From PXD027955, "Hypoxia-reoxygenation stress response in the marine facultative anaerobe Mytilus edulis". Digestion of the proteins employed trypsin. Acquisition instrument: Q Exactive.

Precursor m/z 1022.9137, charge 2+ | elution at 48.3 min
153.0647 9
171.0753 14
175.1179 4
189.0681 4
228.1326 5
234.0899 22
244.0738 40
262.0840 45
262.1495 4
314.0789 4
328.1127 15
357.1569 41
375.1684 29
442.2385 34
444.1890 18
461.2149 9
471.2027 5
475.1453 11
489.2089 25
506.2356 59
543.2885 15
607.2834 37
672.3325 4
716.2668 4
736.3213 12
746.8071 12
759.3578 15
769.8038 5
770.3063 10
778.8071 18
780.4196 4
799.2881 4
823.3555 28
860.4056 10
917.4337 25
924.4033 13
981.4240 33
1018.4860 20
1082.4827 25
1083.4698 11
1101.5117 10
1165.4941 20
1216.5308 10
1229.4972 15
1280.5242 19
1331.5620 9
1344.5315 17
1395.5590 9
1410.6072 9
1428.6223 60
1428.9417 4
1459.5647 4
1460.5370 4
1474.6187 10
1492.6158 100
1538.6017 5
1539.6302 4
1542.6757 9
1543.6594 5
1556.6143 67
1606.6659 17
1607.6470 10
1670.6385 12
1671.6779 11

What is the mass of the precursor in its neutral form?
2043.813 Da, the result of (m/z minus 1.00728) times 2.

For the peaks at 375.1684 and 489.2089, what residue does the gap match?
The residue matching the gap of 114.0405 is asparagine (N), residue mass 114.0429.

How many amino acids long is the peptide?
The peptide has 18 residues.

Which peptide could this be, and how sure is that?
* C[+57.0215]TLNPDDM[+15.9949]TGTSETPM[+15.9949]SR (0.99)

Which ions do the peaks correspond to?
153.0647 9 ?
171.0753 14 ?
175.1179 4 y1
189.0681 4 ?
228.1326 5 LN internal
234.0899 22 a2
244.0738 40 b2-H2O
262.0840 45 b2
262.1495 4 y2
314.0789 4 ?
328.1127 15 PDD internal
357.1569 41 b3-H2O
375.1684 29 b3
442.2385 34 y4-CH4SO
444.1890 18 ?
461.2149 9 a4
471.2027 5 b4-H2O
475.1453 11 PDDM[+15.9949] internal
489.2089 25 b4
506.2356 59 y4
543.2885 15 y5-CH4SO
607.2834 37 y5
672.3325 4 ?
716.2668 4 ?
736.3213 12 y6
746.8071 12 y14-CH4SO(2+)
759.3578 15 y7-CH4SO
769.8038 5 y14-H2O(2+)
770.3063 10 ?
778.8071 18 y14(2+)
780.4196 4 ?
799.2881 4 b7-NH3
823.3555 28 y7
860.4056 10 y8-CH4SO
917.4337 25 ?
924.4033 13 y8
981.4240 33 y9
1018.4860 20 ?
1082.4827 25 ?
1083.4698 11 ?
1101.5117 10 ?
1165.4941 20 ?
1216.5308 10 ?
1229.4972 15 y11
1280.5242 19 ?
1331.5620 9 ?
1344.5315 17 y12
1395.5590 9 y13-CH4SO
1410.6072 9 ?
1428.6223 60 ?
1428.9417 4 ?
1459.5647 4 y13
1460.5370 4 ?
1474.6187 10 ?
1492.6158 100 y14-CH4SO
1538.6017 5 y14-H2O
1539.6302 4 ?
1542.6757 9 ?
1543.6594 5 ?
1556.6143 67 y14
1606.6659 17 ?
1607.6470 10 ?
1670.6385 12 y15
1671.6779 11 ?

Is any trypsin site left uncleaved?
None present.

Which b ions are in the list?
b2, b3 and b4.

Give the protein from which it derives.
LLGL (MEDL_1869, A0A8S3PRL2), residues 831 to 848 (shared; other genes: 1).

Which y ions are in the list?
y1, y2, y4, y5, y6, y7, y8, y9, y11, y12, y13, y14 and y15.